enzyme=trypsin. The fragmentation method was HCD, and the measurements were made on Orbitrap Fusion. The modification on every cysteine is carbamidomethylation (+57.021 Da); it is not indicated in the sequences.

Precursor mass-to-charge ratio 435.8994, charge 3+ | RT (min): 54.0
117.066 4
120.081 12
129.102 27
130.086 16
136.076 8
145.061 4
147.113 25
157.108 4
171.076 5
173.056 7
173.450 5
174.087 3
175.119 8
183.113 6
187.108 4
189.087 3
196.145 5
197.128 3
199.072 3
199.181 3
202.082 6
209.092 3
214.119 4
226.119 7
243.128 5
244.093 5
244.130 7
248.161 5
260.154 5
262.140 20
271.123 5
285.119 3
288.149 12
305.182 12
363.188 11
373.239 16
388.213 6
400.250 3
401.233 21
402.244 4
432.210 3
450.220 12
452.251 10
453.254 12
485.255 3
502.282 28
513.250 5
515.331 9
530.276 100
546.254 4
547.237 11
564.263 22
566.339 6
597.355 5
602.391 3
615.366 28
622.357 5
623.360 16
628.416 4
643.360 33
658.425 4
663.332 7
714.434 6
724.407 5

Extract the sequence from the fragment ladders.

Since the precursor at m/z 435.8994 has charge 3+, its neutral mass is 1304.676 Da.

y series, read from the C-terminus, beginning at water plus a proton (19.018):
y1 147.113: +128.095 = K
y2 262.140: +115.027 = D
y3 363.188: +101.048 = T
y4 450.220: +87.032 = S
y5 564.263: +114.043 = N
y6 663.332: +99.069 = V
From the final y ion to the full peptide (MH+): 642.35 = a stretch of undetermined residues

We read the b series from the N-terminus, starting from a proton (1.007):
b2 288.149: +287.142 = a gap that fits M + R, or T + W (order open)
b3 401.233: +113.084 = L/I
b4 530.276: +129.043 = E
b5 643.360: +113.084 = L/I

From these steps alone: <gap 287.142>LELVNSTDK. Any L could be I.

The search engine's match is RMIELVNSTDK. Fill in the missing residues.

287.142 Da is RM, whose residues add up to 287.142.
The peptide's calculated mass is 1304.676 Da.

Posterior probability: 0.99
Fragment annotation: {"y1-H2O": 129.102, "y1-NH3": 130.086, "y1": 147.113, "ST-H2O internal": 171.076, "NS-CO internal": 174.087, "ST internal": 189.087, "NS internal": 202.082, "VN internal": 214.119, "y2-H2O": 244.130, "a2": 260.154, "y2": 262.140, "b2-NH3": 271.123, "b2": 288.149, "y3": 363.188, "a3": 373.239, "b3": 401.233, "y4-H2O": 432.210, "y4": 450.220, "a4": 502.282, "b4-NH3": 513.250, "b4": 530.276, "y5-H2O": 546.254, "y5-NH3": 547.237, "y5": 564.263, "a5": 615.366, "b5": 643.360, "y6": 663.332}